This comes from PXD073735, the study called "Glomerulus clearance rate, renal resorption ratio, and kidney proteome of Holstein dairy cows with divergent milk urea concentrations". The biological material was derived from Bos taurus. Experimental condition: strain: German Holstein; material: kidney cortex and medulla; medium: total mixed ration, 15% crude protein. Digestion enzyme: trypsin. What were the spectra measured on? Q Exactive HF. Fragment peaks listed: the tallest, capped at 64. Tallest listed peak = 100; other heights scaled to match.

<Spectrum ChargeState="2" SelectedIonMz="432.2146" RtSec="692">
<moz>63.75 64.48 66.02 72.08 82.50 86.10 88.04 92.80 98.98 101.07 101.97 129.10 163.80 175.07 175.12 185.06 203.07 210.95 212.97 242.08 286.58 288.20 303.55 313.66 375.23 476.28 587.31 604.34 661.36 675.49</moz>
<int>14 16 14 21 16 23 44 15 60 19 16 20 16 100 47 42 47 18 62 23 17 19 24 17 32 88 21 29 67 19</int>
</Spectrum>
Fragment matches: {"y1": 175.12, "y2": 288.20, "y3": 375.23, "y4": 476.28, "y5": 604.34, "y6": 661.36, "b2": 203.07, "y5-NH3": 587.31, "b2-H2O": 185.06, "b3-H2O": 242.08, "a1": 88.04, "a2": 175.07, "imm. L/I": 86.10, "imm. Q": 101.07}
Best hit: DSGQTSIR
Confidence: 99%
Mods: none
Precursor error: +0.2 ppm
Share of listed intensity explained: 62%
Bond coverage: 6 of 7
From protein: Transmembrane protein 134 (TMEM134, Q05B54)
Residues: 81-88
Protein's organism: Bos taurus
Measured neutral mass: 862.415 Da